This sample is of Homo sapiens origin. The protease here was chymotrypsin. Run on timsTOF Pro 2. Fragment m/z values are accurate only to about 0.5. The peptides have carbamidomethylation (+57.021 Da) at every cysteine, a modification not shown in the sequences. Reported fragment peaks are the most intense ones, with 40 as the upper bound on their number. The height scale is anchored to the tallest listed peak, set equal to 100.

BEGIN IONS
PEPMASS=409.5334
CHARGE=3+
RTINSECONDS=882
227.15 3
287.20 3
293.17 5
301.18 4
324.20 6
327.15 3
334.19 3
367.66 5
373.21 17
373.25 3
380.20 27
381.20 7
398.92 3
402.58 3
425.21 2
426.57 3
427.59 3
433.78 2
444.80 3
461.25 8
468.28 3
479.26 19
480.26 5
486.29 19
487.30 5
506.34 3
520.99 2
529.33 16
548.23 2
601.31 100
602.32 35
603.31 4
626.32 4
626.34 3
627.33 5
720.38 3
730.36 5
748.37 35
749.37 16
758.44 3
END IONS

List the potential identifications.
SRELDFVSHH
Reliability: 99%

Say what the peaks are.
227.15 -> b2-NH3, 293.17 -> y2, 301.18 -> b5++, 373.21 -> b3, 380.20 -> y3, 381.20 -> y3 isotope, 461.25 -> y4-H2O, 479.26 -> y4, 480.26 -> y4 isotope, 486.29 -> b4, 487.30 -> b4 isotope, 601.31 -> b5, 602.32 -> b5 isotope, 626.32 -> y5, 730.36 -> b6-H2O, 748.37 -> b6, 749.37 -> b6 isotope

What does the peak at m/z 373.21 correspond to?
The m/z 373.21 peak is b3, meaning the first 3 residues (SRE), charge 1+.

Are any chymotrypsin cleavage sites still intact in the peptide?
The missed-cleavage count is 2, with no cut after L4 and F6.